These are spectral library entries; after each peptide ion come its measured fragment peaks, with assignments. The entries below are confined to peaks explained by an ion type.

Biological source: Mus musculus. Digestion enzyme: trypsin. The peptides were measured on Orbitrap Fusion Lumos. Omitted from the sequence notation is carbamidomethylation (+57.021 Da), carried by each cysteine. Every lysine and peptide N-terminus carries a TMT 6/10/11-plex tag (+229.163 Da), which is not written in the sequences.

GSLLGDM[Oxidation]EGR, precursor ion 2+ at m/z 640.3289
> 158.092, int 167 y1-NH3+
> 175.118, int 269 y1+
> 215.113, int 103 y2-NH3+
> 230.169, int 879 cleaved tag
> 232.140, int 425 y2+
> 287.191, int 149 b1+
> 346.228, int 150 a2+
> 374.223, int 108 b2+
> 444.219, int 603 y4-CH4SO+
> 459.312, int 177 a3+
> 487.308, int 370 b3+
> 508.216, int 106 y4+
> 572.393, int 107 a4+
> 600.391, int 318 b4+
> 657.413, int 173 b5+
> 744.445, int 203 a6+
> 772.439, int 1000 b6+
> 855.475, int 132 b7-CH4SO+
> 984.518, int 170 b8-CH4SO+
Probability: 0.99

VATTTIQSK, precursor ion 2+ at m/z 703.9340
> 230.170, int 1000 cleaved tag
> 301.243, int 305 a1+
> 329.238, int 399 b1+
> 372.280, int 43 a2+
> 376.275, int 235 y1+
> 400.275, int 248 b2+
> 463.307, int 295 y2+
> 473.328, int 43 a3+
> 501.323, int 172 b3+
> 584.359, int 62 b4-H2O+
> 591.366, int 251 y3+
> 602.370, int 127 b4+
> 685.408, int 91 b5-H2O+
> 798.492, int 44 b6-H2O+
> 805.498, int 119 y5+
> 816.502, int 155 b6+
> 906.544, int 126 y6+
> 944.560, int 136 b7+
> 1007.592, int 128 y7+
> 1031.594, int 50 b8+
> 1078.629, int 331 y8+
Probability: 0.99

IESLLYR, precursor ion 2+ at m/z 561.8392
> 112.087, int 49 Imm-R-NH3
> 136.075, int 345 Imm-Y
> 158.092, int 131 y1-NH3+
> 175.118, int 803 y1+
> 230.170, int 448 cleaved tag
> 315.259, int 202 a1+
> 321.155, int 323 y2-NH3+
> 330.166, int 55 int ESL
> 338.182, int 108 y2+
> 343.253, int 166 b1+
> 434.238, int 67 y3-NH3+
> 451.265, int 44 y3+
> 472.296, int 211 b2+
> 531.333, int 46 a3+
> 541.317, int 130 b3-H2O+
> 552.833, int 56 precursor-H2O++
> 559.328, int 651 b3+
> 564.349, int 65 y4+
> 644.417, int 294 a4+
> 651.381, int 318 y5+
> 654.401, int 152 b4-H2O+
> 672.412, int 1000 b4+
> 757.502, int 97 a5+
> 762.411, int 51 y6-H2O+
> 780.422, int 308 y6+
> 785.495, int 538 b5+
Probability: 0.99